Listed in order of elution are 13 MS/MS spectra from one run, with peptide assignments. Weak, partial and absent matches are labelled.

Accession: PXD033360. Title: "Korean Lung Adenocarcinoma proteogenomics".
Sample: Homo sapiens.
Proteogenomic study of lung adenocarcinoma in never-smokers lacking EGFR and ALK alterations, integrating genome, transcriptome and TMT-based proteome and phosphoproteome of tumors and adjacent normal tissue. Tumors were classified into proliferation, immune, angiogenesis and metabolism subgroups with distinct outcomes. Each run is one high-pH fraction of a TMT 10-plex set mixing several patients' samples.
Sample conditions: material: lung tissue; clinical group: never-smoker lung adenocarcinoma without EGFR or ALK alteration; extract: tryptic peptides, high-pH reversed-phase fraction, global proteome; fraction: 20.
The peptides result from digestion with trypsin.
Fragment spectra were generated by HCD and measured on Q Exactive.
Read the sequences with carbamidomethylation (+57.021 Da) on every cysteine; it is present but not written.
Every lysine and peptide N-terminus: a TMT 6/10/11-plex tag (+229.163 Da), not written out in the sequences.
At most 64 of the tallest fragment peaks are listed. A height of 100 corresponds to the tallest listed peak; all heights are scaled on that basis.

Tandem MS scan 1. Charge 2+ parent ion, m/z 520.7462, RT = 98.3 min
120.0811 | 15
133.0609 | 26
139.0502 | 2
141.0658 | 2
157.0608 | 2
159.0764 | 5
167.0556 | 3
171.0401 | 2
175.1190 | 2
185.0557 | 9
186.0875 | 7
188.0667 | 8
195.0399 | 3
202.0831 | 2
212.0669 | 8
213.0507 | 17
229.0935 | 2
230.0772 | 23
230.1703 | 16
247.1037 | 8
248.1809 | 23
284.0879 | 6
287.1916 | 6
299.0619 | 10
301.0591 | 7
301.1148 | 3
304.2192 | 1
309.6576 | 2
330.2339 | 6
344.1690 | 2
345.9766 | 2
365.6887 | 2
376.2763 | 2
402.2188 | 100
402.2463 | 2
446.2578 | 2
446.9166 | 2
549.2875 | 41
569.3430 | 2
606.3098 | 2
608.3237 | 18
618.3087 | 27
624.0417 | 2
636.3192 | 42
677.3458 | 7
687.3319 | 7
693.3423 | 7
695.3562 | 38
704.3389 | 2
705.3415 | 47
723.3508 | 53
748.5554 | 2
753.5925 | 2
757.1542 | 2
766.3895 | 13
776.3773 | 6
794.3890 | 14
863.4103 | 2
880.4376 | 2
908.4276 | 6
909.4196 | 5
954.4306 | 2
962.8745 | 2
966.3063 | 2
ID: GDFSSANN (99%)
Intensity explained: 75% | Bond coverage: 7 of 7 | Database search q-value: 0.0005 | Observed mass: 1039.478 Da | Order not fixed by the main ion series: none
Ion assignments: y1 133.0609; y2 247.1037; b1 287.1916; b2 402.2188; b3 549.2875; b4 636.3192; b5 723.3508; b6 794.3890; b7 908.4276; y2-H2O 229.0935; y2-NH3 230.0772; y3-NH3 301.1148; b4-H2O 618.3087; b5-H2O 705.3415; b6-H2O 776.3773; a4 608.3237; a5 695.3562; a6 766.3895; a7 880.4376; SA-H2O internal 141.0658; SA internal 159.0764; AN internal 186.0875; F immonium 120.0811; intact tag 230.1703

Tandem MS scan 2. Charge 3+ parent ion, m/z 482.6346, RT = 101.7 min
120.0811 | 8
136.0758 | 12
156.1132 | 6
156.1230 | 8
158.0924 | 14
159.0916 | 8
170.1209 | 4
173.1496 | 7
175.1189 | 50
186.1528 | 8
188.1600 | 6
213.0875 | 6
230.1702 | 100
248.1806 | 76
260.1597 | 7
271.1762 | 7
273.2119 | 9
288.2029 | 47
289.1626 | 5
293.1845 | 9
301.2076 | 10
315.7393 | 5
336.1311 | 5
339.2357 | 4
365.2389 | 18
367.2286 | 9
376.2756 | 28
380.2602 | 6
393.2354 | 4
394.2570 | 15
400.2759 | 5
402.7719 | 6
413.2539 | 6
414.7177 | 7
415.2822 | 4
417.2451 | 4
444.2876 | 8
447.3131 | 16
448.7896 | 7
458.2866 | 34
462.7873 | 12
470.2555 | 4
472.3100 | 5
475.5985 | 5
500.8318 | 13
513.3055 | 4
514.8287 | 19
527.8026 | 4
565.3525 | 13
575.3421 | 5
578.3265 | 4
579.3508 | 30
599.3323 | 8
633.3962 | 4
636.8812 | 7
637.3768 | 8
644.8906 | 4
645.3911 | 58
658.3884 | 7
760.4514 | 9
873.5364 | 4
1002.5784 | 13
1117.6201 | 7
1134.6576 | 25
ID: AKEQLEIR picked at isotope +1 (99%)
Intensity explained: 40% | Bond coverage: 6 of 7 | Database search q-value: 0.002 | Observed mass: 1444.882 Da (M+1 peak) | Order not fixed by the main ion series: K2-E3
Ion assignments: y1 175.1189; y2 288.2029; y3 417.2451; y5 658.3884; b1 301.2076; b3 2+ 394.2570; b4 2+ 458.2866; b5 2+ 514.8287; b6 2+ 579.3508; y1-NH3 158.0924; y2-NH3 271.1762; y4-NH3 513.3055; a1 273.2119; intact tag 230.1702

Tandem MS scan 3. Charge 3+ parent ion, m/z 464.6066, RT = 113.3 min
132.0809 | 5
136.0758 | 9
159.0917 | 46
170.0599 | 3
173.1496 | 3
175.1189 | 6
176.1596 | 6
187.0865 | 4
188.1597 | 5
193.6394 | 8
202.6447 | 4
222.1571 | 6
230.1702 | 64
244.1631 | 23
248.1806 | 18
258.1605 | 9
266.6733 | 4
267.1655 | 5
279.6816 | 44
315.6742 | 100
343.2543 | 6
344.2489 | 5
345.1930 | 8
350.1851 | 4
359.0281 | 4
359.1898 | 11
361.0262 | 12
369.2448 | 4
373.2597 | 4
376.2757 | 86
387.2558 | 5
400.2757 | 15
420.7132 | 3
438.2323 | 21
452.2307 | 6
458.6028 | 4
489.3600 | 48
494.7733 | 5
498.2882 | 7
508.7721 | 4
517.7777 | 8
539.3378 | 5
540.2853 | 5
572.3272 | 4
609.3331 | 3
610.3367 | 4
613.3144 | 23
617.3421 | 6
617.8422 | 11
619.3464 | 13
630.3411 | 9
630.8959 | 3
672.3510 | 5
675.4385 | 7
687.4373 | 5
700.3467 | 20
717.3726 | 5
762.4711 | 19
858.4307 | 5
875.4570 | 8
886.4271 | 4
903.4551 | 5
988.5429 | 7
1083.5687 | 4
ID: REDSWLK (99%)
Intensity explained: 61% | Bond coverage: 6 of 6 | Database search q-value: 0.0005 | Observed mass: 1390.798 Da | Order not fixed by the main ion series: none
Ion assignments: y1 376.2757; y2 489.3600; y3 675.4385; y4 762.4711; b1 2+ 193.6394; b2 2+ 258.1605; b3 630.3411; b3 2+ 315.6742; b4 717.3726; b4 2+ 359.1898; b5 903.4551; b5 2+ 452.2307; b6 2+ 508.7721; y6-H2O 2+ 494.7733; b2-NH3 498.2882; b3-NH3 613.3144; b4-NH3 700.3467; b4-H2O 2+ 350.1851; b5-NH3 886.4271; a5 875.4570; p-H2O 3+ 458.6028; W immonium 159.0917; intact tag 230.1702

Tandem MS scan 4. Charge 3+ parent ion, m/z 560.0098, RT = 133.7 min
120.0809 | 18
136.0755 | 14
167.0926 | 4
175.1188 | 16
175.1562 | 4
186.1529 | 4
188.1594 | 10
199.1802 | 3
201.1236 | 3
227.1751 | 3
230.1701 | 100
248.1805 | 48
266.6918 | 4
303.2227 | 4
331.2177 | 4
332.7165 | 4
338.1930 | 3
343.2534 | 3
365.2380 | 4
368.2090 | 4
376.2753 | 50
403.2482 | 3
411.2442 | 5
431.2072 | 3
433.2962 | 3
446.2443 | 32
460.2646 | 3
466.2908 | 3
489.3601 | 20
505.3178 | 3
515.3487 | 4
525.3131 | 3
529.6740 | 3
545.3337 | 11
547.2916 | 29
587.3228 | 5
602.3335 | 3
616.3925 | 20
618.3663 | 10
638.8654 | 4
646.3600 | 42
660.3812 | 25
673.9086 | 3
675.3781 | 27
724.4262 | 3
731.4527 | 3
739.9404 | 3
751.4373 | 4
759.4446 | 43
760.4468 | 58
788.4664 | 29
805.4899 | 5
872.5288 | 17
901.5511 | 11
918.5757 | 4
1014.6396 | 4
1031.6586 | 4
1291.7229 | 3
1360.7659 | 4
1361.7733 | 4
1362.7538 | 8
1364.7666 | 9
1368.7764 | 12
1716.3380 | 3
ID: TDTVLILCRK picked at isotope +1 (99%)
Intensity explained: 65% | Bond coverage: 8 of 9 | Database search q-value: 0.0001 | Observed mass: 1677.008 Da (M+1 peak) | Order not fixed by the main ion series: L7-C8
Ion assignments: y1 376.2753; y2 2+ 266.6918; y4 805.4899; y4 2+ 403.2482; y5 918.5757; y6 1031.6586; y8 2+ 616.3925; y9 2+ 673.9086; b1 331.2177; b2 446.2443; b3 547.2916; b4 646.3600; b5 759.4446; b6 872.5288; y2-NH3 515.3487; y3-NH3 675.3781; y3-NH3 2+ 338.1930; y4-NH3 788.4664; y5-NH3 901.5511; y6-NH3 1014.6396; a1 303.2227; a4 618.3663; a5 731.4527; LI-CO internal 199.1802; TV internal 201.1236; LI internal 227.1751; intact tag 230.1701; b5 13C 760.4468

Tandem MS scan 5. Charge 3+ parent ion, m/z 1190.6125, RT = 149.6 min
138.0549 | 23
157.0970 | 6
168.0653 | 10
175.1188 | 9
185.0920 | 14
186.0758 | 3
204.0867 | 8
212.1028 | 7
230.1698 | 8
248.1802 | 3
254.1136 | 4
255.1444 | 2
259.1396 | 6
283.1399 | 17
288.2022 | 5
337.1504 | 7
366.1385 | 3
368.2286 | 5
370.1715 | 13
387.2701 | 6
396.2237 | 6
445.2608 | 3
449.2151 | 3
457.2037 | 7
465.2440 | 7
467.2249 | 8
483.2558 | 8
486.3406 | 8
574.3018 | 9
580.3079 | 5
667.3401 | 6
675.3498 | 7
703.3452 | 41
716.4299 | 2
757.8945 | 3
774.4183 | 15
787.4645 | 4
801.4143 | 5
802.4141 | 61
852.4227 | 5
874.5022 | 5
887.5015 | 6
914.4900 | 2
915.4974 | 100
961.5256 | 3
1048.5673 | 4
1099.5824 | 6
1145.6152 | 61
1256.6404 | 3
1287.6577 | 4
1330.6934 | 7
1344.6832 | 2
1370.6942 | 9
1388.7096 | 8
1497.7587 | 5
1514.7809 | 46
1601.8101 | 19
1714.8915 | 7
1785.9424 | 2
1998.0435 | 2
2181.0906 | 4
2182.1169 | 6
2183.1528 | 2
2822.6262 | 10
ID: SQEEVLPSSTTPSPGGALSPSGQPSSSATEVVLR picked at isotope +1 (99%)
Intensity explained: 81% | Bond coverage: 23 of 33 | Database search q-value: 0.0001 | Observed mass: 3568.816 Da (M+1 peak) | Order not fixed by the main ion series: S1-Q2, P7-S8, S9-T10, P12-G16, P20-S21, G22-Q23, T29-E30
Ion assignments: y1 175.1188; y2 288.2022; y3 387.2701; y4 486.3406; y6 716.4299; y7 787.4645; y8 874.5022; y9 961.5256; y10 1048.5673; y11 1145.6152; y13 1330.6934; y15 1514.7809; y15 2+ 757.8945; y16 1601.8101; y16 2+ 801.4143; y17 1714.8915; y18 1785.9424; y23 2181.0906; b2 445.2608; b3 574.3018; b4 703.3452; b5 802.4141; b6 915.4974; b8 1099.5824; b10 1287.6577; b11 1388.7096; y12-NH3 1256.6404; y15-NH3 1497.7587; b11-H2O 1370.6942; a4 675.3498; a5 774.4183; a6 887.5015; PS-CO internal 157.0970; PS internal 185.0920; PGG internal 212.1028; GQP internal 283.1399; PSGQ internal 370.1715; PGGAL internal 396.2237; PSGQP internal 467.2249; PGGALS internal 483.2558; intact tag 230.1698

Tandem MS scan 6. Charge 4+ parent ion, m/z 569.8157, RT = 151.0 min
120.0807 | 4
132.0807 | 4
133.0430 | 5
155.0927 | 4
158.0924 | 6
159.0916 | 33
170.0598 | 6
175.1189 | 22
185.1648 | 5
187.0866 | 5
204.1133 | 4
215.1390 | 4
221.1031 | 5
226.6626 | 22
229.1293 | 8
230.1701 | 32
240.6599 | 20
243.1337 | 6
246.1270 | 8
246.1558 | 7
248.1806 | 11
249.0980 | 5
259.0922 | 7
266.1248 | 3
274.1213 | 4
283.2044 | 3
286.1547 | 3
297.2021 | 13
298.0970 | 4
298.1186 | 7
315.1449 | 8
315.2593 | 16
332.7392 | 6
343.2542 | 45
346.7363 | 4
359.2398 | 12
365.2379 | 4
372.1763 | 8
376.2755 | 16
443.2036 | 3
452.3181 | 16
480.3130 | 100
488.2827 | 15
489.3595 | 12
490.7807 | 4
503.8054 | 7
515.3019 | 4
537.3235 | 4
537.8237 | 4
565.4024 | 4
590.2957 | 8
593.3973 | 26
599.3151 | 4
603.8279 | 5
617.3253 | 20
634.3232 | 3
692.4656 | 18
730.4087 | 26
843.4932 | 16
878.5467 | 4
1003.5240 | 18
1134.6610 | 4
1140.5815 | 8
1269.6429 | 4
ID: LHLVWQQHCIIEEIAR picked at isotope +2 (99%)
Intensity explained: 78% | Bond coverage: 15 of 15 | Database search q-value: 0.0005 | Observed mass: 2275.234 Da (M+2 peak) | Order not fixed by the main ion series: none
Ion assignments: y1 175.1189; y2 246.1558; y3 359.2398; y4 488.2827; y5 617.3253; y6 730.4087; y7 843.4932; y8 1003.5240; y9 1140.5815; b1 343.2542; b2 480.3130; b2 2+ 240.6599; b3 593.3973; b3 2+ 297.2021; b4 692.4656; b4 2+ 346.7363; b5 878.5467; b6 2+ 503.8054; b7 1134.6610; y1-NH3 158.0924; y2-NH3 229.1293; y5-H2O 599.3151; a1 315.2593; a2 452.3181; a3 565.4024; IE-CO internal 215.1390; IE internal 243.1337; CI-CO internal 246.1270; EE internal 259.0922; QH internal 266.1248; CI internal 274.1213; VW internal 286.1547; HC internal 298.0970; WQ internal 315.1449; IEE internal 372.1763; WQQ internal 443.2036; C(cam) immonium 133.0430; W immonium 159.0916; intact tag 230.1701

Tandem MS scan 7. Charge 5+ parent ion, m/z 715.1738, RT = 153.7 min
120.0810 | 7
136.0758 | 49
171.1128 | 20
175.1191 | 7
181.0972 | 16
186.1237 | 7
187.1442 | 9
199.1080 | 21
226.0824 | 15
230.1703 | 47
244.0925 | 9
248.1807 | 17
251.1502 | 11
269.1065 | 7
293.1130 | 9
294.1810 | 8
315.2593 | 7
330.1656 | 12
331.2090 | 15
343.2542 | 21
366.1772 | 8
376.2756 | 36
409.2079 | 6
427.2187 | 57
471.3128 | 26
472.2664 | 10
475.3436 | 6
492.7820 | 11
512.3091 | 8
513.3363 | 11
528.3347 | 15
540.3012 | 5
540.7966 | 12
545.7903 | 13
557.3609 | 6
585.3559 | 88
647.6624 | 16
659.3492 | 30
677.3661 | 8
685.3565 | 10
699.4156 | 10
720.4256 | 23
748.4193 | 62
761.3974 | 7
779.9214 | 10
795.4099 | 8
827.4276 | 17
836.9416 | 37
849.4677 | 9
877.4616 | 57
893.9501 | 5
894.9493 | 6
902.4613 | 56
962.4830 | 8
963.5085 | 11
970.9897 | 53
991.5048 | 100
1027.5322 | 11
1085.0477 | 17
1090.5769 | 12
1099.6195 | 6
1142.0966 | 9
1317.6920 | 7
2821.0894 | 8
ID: IQGGYENVPTIDIHMNQIGFEREWHK picked at isotope +2 (99%)
Intensity explained: 88% | Bond coverage: 20 of 25 | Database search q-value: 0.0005 | Observed mass: 3570.833 Da (M+2 peak) | Order not fixed by the main ion series: P9-T10, Q17-I18, G19-E21, R22-E23
Ion assignments: y1 376.2756; y2 513.3363; y3 699.4156; y5 2+ 492.7820; y8 1317.6920; y8 2+ 659.3492; y10 2+ 779.9214; y11 2+ 836.9416; y12 2+ 902.4613; y13 2+ 970.9897; y13 3+ 647.6624; y14 2+ 1027.5322; y14 3+ 685.3565; y15 2+ 1085.0477; y16 3+ 761.3974; y18 3+ 827.4276; b1 343.2542; b2 471.3128; b3 528.3347; b4 585.3559; b5 748.4193; b6 877.4616; b7 991.5048; b8 1090.5769; y12-NH3 2+ 893.9501; y13-NH3 2+ 962.4830; a1 315.2593; a4 557.3609; a5 720.4256; a6 849.4677; a7 963.5085; IG internal 171.1128; PT-H2O internal 181.0972; PT internal 199.1080; EN-H2O internal 226.0824; EN internal 244.0925; IH internal 251.1502; HM internal 269.1065; YE internal 293.1130; TID internal 330.1656; DIH internal 366.1772; PTID internal 427.2187; PTIDI internal 540.3012; PTIDIH internal 677.3661; F immonium 120.0810; Y immonium 136.0758; intact tag 230.1703

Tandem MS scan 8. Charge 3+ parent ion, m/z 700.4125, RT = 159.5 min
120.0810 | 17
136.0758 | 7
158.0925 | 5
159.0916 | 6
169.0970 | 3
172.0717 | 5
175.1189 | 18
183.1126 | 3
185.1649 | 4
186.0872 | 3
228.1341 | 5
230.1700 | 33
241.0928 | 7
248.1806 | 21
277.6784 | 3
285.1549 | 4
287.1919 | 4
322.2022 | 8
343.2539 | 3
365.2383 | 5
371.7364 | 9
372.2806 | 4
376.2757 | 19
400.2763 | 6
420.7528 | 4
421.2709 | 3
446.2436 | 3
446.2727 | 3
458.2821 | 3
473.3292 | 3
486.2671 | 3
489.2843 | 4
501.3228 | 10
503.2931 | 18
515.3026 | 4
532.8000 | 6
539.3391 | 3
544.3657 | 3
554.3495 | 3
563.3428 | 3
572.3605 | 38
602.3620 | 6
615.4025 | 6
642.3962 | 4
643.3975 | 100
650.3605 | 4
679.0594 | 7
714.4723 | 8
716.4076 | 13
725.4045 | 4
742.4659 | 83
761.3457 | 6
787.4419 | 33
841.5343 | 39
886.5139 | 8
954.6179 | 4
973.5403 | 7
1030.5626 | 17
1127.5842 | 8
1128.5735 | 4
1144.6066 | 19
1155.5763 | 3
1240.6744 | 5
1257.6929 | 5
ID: GITAAVVINGSVANVGGTLR picked at isotope +1 (99%)
Intensity explained: 75% | Bond coverage: 17 of 19 | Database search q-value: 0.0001 | Observed mass: 2098.216 Da (M+1 peak) | Order not fixed by the main ion series: G17-L19
Ion assignments: y1 175.1189; y4 446.2727; y5 503.2931; y6 602.3620; y7 716.4076; y8 787.4419; y9 886.5139; y10 973.5403; y11 1030.5626; y12 1144.6066; y13 1257.6929; b1 287.1919; b2 400.2763; b3 501.3228; b4 572.3605; b5 643.3975; b6 742.4659; b7 841.5343; b8 954.6179; y1-NH3 158.0925; y5-NH3 486.2671; y12-NH3 1127.5842; y13-NH3 1240.6744; b4-H2O 554.3495; a2 372.2806; a3 473.3292; a4 544.3657; a5 615.4025; a6 714.4723; NG internal 172.0717; AN internal 186.0872; IN internal 228.1341; ING internal 285.1549; intact tag 230.1700

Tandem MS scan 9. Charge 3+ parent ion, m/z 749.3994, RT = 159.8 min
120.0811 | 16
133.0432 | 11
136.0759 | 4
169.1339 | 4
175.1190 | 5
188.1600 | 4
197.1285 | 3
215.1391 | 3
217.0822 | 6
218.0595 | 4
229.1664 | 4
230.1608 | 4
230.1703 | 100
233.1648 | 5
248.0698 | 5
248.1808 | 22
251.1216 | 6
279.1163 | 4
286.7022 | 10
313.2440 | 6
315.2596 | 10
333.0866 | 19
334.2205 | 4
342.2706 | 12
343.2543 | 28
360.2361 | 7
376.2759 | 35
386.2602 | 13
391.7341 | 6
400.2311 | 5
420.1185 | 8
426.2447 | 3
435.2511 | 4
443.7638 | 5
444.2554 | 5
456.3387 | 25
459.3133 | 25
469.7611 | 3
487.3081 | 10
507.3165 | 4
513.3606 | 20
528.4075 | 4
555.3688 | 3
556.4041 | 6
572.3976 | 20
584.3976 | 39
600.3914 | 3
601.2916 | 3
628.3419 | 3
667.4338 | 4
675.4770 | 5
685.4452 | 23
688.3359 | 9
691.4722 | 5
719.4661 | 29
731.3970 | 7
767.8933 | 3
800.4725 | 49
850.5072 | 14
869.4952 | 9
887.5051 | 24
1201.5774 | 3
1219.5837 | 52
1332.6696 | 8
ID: IIGATDSCGDLM(ox)FLMK (85%)
Intensity explained: 65% | Bond coverage: 11 of 15 | Observed mass: 2245.176 Da | Order not fixed by the main ion series: C8-D10, M12-L14
Ion assignments: y1 376.2759; y2 507.3165; b1 343.2543; b2 456.3387; b3 513.3606; b4 584.3976; b5 685.4452; b6 800.4725; b7 887.5051; b10 1219.5837; b11 1332.6696; y5-CH4SO 850.5072; b5-H2O 667.4338; b7-H2O 869.4952; b10-H2O 1201.5774; a1 315.2596; a4 556.4041; TD internal 217.0822; CG internal 218.0595; SC internal 248.0698; CGD internal 333.0866; DSCG internal 420.1185; F immonium 120.0811; C(cam) immonium 133.0432; intact tag 230.1703

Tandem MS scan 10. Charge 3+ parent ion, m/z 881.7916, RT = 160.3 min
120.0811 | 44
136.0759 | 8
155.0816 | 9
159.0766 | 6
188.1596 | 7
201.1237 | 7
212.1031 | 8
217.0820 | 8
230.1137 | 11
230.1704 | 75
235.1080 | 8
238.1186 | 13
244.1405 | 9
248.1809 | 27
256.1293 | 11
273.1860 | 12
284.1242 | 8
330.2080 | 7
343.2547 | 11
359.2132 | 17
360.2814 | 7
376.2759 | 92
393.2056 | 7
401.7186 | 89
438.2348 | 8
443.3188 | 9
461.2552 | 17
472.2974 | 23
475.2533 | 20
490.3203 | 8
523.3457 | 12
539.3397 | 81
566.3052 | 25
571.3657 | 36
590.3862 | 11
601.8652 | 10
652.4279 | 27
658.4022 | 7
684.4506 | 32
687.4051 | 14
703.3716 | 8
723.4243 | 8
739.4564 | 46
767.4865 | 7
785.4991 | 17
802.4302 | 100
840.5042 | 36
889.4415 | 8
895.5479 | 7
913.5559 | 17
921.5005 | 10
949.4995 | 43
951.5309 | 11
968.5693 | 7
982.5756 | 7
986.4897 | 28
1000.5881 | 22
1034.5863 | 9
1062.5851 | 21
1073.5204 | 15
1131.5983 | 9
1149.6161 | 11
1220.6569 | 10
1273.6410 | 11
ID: LM(ox)FNDFLSASSDTQTSLYK picked at isotope +1 (80%)
Observed mass: 2642.353 Da (M+1 peak)
Ion assignments: y1 376.2759; y2 539.3397; y3 652.4279; y4 739.4564; y5 840.5042; y6 968.5693; b1 343.2547; y6-NH3 951.5309; b4-CH4SO 687.4051; b5-CH4SO 802.4302; b6-CH4SO 949.4995; b7-CH4SO 1062.5851; b8-CH4SO 1149.6161; b9-CH4SO 1220.6569; F immonium 120.0811; Y immonium 136.0759; intact tag 230.1704

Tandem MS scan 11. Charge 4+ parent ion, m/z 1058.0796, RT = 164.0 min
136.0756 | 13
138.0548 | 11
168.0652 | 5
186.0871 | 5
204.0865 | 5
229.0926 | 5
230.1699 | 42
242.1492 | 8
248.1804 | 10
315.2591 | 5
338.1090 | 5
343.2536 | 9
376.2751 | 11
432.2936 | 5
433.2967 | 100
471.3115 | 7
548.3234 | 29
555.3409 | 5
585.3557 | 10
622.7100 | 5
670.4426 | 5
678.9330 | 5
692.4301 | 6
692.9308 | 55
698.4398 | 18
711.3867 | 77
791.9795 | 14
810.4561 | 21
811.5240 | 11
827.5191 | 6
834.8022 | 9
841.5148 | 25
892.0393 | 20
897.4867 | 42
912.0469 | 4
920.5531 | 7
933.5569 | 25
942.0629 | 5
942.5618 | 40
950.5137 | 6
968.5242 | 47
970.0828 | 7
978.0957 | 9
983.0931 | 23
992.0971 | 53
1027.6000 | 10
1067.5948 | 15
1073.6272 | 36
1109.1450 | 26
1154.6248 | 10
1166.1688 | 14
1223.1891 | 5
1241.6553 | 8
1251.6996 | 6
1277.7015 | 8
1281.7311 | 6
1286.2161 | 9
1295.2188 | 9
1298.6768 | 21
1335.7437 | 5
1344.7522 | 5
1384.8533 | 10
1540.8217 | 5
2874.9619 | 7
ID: IQNILSEKPTVTTVYANNGSVLQ(deam)GSSVASVYDGK picked at isotope +1 (50%); IQNILSEKPTVTTVYANNGSVLQGSSVASVYDGK picked at isotope +2 (40%)
Deamidation and a 13C precursor both add about 1 Da.
Observed mass: 4228.289 Da (M+1 peak)
Ion assignments for the leading candidate: y1 376.2751; y2 433.2967; y3 548.3234; y4 711.3867; y5 810.4561; y6 897.4867; y7 968.5242; y8 1067.5948; y9 1154.6248; y10 1241.6553; y11 1298.6768; b1 343.2536; b2 471.3115; b3 585.3557; b4 698.4398; b5 811.5240; b7 1027.6000; b8 1384.8533; b8 2+ 692.9308; b10 2+ 791.9795; b11 2+ 841.5148; b12 2+ 892.0393; b13 2+ 942.5618; b14 2+ 992.0971; b15 2+ 1073.6272; b16 2+ 1109.1450; b17 2+ 1166.1688; b18 2+ 1223.1891; b19 2+ 1251.6996; b20 2+ 1295.2188; b21 2+ 1344.7522; y7-H2O 950.5137; b13-H2O 2+ 933.5569; b14-H2O 2+ 983.0931; b20-H2O 2+ 1286.2161; b21-H2O 2+ 1335.7437; a1 315.2591; a4 670.4426; AN internal 186.0871; NN internal 229.0926; Y immonium 136.0756; intact tag 230.1699

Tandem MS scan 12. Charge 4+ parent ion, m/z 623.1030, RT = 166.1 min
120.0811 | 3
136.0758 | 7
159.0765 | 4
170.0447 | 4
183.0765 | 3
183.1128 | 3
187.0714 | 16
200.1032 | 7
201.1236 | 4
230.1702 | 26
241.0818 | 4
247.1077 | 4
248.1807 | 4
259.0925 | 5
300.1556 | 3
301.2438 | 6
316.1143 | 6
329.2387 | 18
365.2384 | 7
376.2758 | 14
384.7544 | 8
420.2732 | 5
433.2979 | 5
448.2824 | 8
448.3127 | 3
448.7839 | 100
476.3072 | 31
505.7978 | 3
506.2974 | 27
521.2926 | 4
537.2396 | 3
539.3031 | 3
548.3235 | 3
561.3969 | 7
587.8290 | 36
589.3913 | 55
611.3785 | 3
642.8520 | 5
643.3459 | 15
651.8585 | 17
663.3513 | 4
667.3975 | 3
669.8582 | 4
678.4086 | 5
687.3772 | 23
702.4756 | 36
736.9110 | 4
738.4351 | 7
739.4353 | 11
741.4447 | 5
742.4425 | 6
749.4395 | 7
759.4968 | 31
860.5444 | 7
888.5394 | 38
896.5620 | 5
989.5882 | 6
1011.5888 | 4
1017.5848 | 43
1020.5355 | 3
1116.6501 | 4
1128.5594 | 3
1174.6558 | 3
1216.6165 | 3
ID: no peptide assigned
Observed mass: 2488.383 Da

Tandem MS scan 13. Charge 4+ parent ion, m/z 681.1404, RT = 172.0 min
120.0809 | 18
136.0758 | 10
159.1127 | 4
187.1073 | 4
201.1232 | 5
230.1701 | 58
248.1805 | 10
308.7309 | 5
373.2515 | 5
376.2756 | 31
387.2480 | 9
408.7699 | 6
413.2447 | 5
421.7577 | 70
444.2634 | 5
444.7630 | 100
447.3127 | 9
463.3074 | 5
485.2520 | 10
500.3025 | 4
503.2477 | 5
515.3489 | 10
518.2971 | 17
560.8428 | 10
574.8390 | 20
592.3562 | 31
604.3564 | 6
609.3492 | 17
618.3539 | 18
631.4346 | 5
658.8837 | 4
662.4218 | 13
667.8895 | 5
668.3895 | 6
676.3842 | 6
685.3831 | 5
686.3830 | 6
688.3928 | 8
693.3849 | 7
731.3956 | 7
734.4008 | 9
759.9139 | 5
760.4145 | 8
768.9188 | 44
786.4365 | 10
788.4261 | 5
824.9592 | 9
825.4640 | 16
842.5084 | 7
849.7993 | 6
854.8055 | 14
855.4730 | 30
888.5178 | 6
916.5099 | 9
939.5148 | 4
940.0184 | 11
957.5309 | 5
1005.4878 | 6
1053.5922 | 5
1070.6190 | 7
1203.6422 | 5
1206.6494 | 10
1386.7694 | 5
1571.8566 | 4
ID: GKEDFLSVSDIIDYFRK picked at isotope +2 (99%)
Intensity explained: 76% | Bond coverage: 11 of 16 | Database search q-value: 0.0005 | Observed mass: 2720.532 Da (M+2 peak) | Order not fixed by the main ion series: G1-E3, S9-D10, Y14-R16
Ion assignments: y1 376.2756; y4 842.5084; y4 2+ 421.7577; y5 957.5309; y6 1070.6190; y7 2+ 592.3562; y9 2+ 693.3849; y11 1571.8566; y11 2+ 786.4365; y13 2+ 916.5099; b3 2+ 387.2480; b4 888.5178; b4 2+ 444.7630; b5 2+ 518.2971; b6 2+ 574.8390; b7 2+ 618.3539; b8 2+ 667.8895; b10 2+ 768.9188; b11 2+ 825.4640; b13 2+ 939.5148; y2-NH3 515.3489; y3-NH3 662.4218; y4-NH3 2+ 413.2447; y6-NH3 1053.5922; y10-NH3 2+ 734.4008; b7-H2O 2+ 609.3492; b8-H2O 2+ 658.8837; b10-H2O 2+ 759.9139; p-NH3 4+ 676.3842; SV-CO internal 159.1127; SV internal 187.1073; LS internal 201.1232; F immonium 120.0809; Y immonium 136.0758; intact tag 230.1701; b8 2+ 13C 668.3895; b10-H2O 2+ 13C 760.4145; b13 2+ 13C 940.0184